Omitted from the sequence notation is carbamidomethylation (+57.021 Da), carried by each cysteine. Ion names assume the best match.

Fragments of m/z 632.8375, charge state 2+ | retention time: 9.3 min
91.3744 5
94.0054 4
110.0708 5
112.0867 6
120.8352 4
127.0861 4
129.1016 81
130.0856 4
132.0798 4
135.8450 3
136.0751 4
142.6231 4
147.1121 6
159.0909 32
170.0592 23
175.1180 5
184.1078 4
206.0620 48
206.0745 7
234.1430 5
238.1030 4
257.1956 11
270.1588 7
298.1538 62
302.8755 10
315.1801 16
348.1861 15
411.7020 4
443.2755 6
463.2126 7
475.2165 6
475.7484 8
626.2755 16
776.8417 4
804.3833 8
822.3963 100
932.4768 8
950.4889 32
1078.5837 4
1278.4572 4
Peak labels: y1 +K 147.1121, y2 +S 234.1430, y4 +GG 348.1861, y5 +D 463.2126, y6 +Y 626.2755, y8 +PV 822.3963, y8++ 411.7020, y9 +K 950.4889, y9++ 475.7484, y10 +K 1078.5837, b2 +WK 315.1801, b3 +K 443.2755, y1-H2O 129.1016, y1-NH3 130.0856, y8-H2O 804.3833, y9-H2O 932.4768, b2-NH3 298.1538, internal KK 257.1956, internal PVYD 475.2165, imm(Y) 136.0751, imm(W) 159.0909
What it could be:
1. WKKPVYDGGSK (0.99)
Calculated monoisotopic mass: 1263.6612 Da; Precursor error: -0.6 ppm; Intensity explained: 74%; Protein's organism: Mus musculus; Observed mass: 1263.660 Da; Residues whose order the peaks leave open: P4-V5

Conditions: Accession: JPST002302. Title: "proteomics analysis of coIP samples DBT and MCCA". The biological material was derived from Mus musculus. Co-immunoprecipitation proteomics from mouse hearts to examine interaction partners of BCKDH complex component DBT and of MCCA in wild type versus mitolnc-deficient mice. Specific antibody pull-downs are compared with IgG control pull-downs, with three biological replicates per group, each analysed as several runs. Sample details: genotype: wild type; treatment: anti-DBT antibody pull-down. Peptides were generated by digestion with trypsin. Instrument and fragmentation method: Q Exactive, HCD.